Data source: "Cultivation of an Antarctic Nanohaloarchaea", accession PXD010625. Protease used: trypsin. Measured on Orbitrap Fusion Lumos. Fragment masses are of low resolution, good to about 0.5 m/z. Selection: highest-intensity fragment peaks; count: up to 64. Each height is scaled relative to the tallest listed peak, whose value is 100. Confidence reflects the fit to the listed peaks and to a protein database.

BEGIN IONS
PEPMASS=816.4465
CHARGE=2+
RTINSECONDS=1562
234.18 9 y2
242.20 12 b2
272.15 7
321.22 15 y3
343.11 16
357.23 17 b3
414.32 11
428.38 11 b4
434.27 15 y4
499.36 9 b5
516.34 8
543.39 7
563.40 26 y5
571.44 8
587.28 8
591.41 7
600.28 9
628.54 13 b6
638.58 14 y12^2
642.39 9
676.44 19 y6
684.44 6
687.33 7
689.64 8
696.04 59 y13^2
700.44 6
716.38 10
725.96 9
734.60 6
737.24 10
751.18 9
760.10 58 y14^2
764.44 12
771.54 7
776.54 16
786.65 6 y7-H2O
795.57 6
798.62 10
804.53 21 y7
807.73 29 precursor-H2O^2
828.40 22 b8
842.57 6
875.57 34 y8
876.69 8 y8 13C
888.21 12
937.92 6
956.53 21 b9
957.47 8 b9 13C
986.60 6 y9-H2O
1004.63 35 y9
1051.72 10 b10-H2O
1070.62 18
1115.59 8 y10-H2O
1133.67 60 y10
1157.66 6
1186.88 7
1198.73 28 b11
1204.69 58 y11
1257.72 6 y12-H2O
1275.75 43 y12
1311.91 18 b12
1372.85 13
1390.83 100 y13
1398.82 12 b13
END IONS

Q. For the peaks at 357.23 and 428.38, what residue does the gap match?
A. A difference of 71.15 is observed; it matches alanine (A), residue mass 71.04.

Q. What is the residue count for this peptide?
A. 15 residues long.

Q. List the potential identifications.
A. LKDAAEEAKIELSSK (confidence 0.99)

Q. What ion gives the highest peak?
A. It is y13 at m/z 1390.83: the last 13 residues (DAAEEAKIELSSK), charge 1+.